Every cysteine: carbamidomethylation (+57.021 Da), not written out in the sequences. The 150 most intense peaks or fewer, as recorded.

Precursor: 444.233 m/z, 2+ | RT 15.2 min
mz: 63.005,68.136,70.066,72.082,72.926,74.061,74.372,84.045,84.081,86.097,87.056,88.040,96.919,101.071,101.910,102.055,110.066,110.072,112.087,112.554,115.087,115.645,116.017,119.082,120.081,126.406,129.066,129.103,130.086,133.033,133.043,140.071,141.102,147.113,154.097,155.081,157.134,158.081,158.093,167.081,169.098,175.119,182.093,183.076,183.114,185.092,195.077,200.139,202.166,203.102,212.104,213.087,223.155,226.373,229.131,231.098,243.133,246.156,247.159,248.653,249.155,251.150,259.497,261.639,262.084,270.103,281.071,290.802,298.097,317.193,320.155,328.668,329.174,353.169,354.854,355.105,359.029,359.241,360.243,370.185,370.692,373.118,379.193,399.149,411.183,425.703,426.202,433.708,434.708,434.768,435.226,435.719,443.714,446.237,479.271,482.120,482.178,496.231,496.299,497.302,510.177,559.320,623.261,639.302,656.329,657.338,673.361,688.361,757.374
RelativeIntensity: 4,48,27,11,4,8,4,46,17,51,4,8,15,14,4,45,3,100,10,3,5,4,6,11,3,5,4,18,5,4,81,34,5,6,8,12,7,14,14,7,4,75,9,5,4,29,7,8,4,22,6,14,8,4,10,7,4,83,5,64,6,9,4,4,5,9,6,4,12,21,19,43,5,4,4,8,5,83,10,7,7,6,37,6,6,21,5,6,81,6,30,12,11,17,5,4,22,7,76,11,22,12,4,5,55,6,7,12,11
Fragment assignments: 246.156 y2+, 175.119 y1+, 86.097 imm(L/I), 84.045 imm(E-H2O), 102.055 imm(E), 435.226 prec-H2O++, 317.193 y3+, 446.237 y4+, 101.071 a1+, 158.093 y1-NH3+, 435.719 prec-NH3++, 688.361 y6+, 559.320 y5+, 229.131 y2-NH3+, 112.087 imm(R-NH3), 182.093 b2-H2O+, 247.159 y2+ isotope, 183.076 b2-NH3+
Proposed peptides:
1. QAELEAAR (prob. 99%)
Modified residues: none; Monoisotopic mass: 886.4508 Da; Explained intensity: 26%; Cleavages seen: 6 of 7

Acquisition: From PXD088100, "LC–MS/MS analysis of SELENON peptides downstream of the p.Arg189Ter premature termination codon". The sample was taken from Homo sapiens. Experimental condition: strain: HEK293; material: cultured cells; genotype: expressing SELENON R189* nonsense variant (FLAG-tagged); treatment: sodium selenite; dose: 1 µM; extract: FLAG immunoprecipitation, gel-separated. The digest was prepared with trypsin. The instrument in this experiment was Q Exactive; ions were fragmented by HCD.